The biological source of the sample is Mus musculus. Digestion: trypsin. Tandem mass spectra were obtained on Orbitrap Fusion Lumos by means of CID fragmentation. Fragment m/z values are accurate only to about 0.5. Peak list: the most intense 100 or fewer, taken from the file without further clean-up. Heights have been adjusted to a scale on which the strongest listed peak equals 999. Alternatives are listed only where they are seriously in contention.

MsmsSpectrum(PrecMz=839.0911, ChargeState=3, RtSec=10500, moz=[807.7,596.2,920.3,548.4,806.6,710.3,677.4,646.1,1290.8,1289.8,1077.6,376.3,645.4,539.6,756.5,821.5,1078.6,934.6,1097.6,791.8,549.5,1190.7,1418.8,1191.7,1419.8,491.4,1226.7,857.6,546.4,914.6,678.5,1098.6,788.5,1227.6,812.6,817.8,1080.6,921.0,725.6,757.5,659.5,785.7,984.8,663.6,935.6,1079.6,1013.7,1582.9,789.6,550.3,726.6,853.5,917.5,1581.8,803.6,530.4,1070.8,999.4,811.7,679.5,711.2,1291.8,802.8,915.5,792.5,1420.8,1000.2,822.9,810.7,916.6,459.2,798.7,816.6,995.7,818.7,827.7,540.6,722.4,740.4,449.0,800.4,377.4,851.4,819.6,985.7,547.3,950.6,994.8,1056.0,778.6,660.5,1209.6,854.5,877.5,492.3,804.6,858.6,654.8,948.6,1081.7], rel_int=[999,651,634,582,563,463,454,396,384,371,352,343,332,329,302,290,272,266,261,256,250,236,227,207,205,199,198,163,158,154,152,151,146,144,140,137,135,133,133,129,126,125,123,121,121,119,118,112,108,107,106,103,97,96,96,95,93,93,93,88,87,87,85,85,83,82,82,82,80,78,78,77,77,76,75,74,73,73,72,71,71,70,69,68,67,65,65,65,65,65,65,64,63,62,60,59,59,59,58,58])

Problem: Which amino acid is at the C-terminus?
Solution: Lysine, i.e. K.

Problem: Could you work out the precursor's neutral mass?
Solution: Neutral mass = 3 × (m/z − 1.00728) = 2514.251 Da.

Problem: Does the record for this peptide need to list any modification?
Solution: Yes. Reportable: a TMT 6/10/11-plex tag on the N-terminus and a TMT 6/10/11-plex tag on K19.

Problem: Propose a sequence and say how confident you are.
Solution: [+229.1629]-DGGSPITGYLVEYQEEGDK[+229.1629] (confidence 0.99)

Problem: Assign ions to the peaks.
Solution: 376.3 [y1] | 377.4 [y1 13C] | 459.2 [b3] | 491.4 [y2] | 492.3 [y2 13C] | 530.4 [b9-H2O++ or y3-H2O] | 539.6 [b9++] | 546.4 [b4] | 547.3 [b4 13C] | 548.4 [y3] | 549.5 [y3 13C] | 596.2 [b10++] | 645.4 [b11++] | 663.6 [y9++] | 677.4 [y4] | 678.5 [y4 13C] | 710.3 [b12++] | 756.5 [b6] | 757.5 [b6 13C] | 788.5 [y5-H2O] | 791.8 [b13++] | 806.6 [y5] | 857.6 [b7] | 858.6 [b7 13C] | 914.6 [b8] | 915.5 [b8 13C] | 917.5 [y6-NH3] | 920.3 [b15++] | 934.6 [y6] | 935.6 [y6 13C] | 984.8 [b16++] | 1070.8 [b18++] | 1077.6 [b9] | 1078.6 [b9 13C] | 1080.6 [y7-NH3] | 1081.7 [y7-NH3 13C] | 1097.6 [y7] | 1098.6 [y7 13C] | 1190.7 [b10] | 1191.7 [b10 13C] | 1209.6 [y8-NH3] | 1226.7 [y8] | 1227.6 [y8 13C] | 1289.8 [b11] | 1418.8 [b12] | 1419.8 [b12 13C] | 1581.8 [b13] | 1582.9 [b13 13C]

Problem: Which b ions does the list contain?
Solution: b3, b4, b6, b7, b8, b9, b10, b11, b12, b13, b15, b16 and b18.

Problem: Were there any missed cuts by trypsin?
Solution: None.

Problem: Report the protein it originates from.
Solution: Titin (Ttn, A2ASS6), residues 19225 to 19243.

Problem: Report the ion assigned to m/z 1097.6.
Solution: Ion y7 is the peak at m/z 1097.6: the last 7 residues (YQEEGDK), charge 1+.